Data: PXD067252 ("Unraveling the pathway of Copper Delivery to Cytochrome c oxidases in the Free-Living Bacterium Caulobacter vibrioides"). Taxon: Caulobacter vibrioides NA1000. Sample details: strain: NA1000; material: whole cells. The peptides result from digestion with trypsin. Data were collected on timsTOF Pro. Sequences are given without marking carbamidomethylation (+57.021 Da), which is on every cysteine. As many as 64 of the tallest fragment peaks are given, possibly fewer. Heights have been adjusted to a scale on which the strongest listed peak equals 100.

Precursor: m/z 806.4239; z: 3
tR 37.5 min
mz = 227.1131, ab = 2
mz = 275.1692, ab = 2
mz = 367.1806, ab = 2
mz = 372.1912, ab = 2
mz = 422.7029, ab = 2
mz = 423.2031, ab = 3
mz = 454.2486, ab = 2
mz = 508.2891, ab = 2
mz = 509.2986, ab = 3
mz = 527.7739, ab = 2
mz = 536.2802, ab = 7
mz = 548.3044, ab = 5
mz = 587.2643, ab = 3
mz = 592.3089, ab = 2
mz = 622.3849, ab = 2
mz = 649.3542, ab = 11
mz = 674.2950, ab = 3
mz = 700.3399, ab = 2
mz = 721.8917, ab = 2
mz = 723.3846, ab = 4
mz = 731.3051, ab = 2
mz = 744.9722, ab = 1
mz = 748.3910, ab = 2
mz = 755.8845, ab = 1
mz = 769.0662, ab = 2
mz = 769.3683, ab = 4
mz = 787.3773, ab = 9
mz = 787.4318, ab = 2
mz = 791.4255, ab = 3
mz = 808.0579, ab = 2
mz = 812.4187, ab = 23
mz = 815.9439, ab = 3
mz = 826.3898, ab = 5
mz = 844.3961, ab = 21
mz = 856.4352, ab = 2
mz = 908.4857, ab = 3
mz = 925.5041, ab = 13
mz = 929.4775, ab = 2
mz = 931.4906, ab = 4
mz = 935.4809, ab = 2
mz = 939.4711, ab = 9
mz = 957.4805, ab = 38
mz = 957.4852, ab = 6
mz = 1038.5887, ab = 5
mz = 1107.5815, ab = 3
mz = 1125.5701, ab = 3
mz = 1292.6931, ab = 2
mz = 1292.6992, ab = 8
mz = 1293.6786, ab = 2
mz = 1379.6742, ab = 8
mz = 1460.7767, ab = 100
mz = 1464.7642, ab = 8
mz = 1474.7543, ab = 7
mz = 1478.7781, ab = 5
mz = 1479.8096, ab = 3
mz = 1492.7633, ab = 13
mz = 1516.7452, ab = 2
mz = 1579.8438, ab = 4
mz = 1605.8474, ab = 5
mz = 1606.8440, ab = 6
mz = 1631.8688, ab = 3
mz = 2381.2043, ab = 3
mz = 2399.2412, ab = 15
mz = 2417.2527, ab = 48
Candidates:
1. EKNCAALGIPAGT[-18.0106]NIIYTSSVAGK [85%]
2. something unlisted [15%]
Mods: dehydration on T13; Theoretical neutral mass: 2416.2420 Da; Mass error: +3.2 ppm; Cleavages seen: 14 of 23; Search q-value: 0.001; Taxon: Caulobacter vibrioides; Observed mass: 2416.250 Da
Peak annotations: 275.17 [y3]; 372.19 [b3]; 422.70 [b8^2]; 454.25 [y9-H2O^2]; 527.77 [b10^2]; 536.28 [int. PAGT[-18.0106]NI]; 548.30 [y6]; 649.35 [y7]; 674.30 [b6]; 721.89 [y15-H2O^2]; 769.37 [b7-H2O]; 787.38 [b7]; 787.43 [y16^2]; 812.42 [y8]; 815.94 [y17^2]; 826.39 [b8-H2O]; 844.40 [b8]; 908.49 [y9-NH3]; 925.50 [y9]; 935.48 [b18^2]; 939.47 [b9-H2O]; 957.48 [b9]; 1038.59 [y10]; 1107.58 [b22^2]; 1125.57 [b11]; 1292.69 [y13]; 1379.67 [b14]; 1460.78 [y15]; 1464.76 [a15]; 1474.75 [b15-H2O]; 1492.76 [b15]; 1605.85 [b16]; 1606.84 [b16 M+1]; 2417.25 [precursor]